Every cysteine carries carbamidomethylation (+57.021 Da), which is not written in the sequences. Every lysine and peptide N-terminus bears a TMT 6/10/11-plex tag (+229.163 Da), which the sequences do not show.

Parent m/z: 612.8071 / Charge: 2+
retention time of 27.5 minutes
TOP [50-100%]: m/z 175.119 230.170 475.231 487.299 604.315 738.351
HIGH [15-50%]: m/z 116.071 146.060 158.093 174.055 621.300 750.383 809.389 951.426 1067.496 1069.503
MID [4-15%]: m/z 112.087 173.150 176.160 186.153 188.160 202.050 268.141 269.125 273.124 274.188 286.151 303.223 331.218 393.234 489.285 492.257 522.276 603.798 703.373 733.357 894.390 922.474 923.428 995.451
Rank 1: TGTDEW[+31.9898]VR, highly likely, 90%
PTMs: dioxidation on W6 | Monoisotopic mass: 1223.5985 Da | Precursor mass error: +0.9 ppm | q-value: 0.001 | Species: Mus musculus | Residues the ladder does not order: G2-T3
Fragment assignments: 112.087 is immonium R-NH3; 158.093 is y1-NH3; 175.119 is y1; 230.170 is intact tag; 274.188 is y2; 303.223 is a1; 331.218 is b1; 475.231 is y3-NH3; 489.285 is b3; 492.257 is y3; 603.798 is precursor-H2O^2; 604.315 is b4; 621.300 is y4; 733.357 is b5; 894.390 is y7; 923.428 is a6; 951.426 is b6

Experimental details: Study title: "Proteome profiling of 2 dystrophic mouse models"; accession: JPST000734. This sample is of Mus musculus origin. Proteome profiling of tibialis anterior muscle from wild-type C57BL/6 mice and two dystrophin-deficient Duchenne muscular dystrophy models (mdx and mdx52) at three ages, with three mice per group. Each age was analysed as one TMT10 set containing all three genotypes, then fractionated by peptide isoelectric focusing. The sample: strain: C57BL/6 background; material: tibialis anterior muscle; health: mixed: healthy and Duchenne muscular dystrophy models; time: 16 weeks of age; multiplexed genotypes: wild type, mdx, mdx52 (3 mice each); fraction: IEF fraction 35. The proteins were cleaved with trypsin. Instrument = Q Exactive; fragmentation = HCD.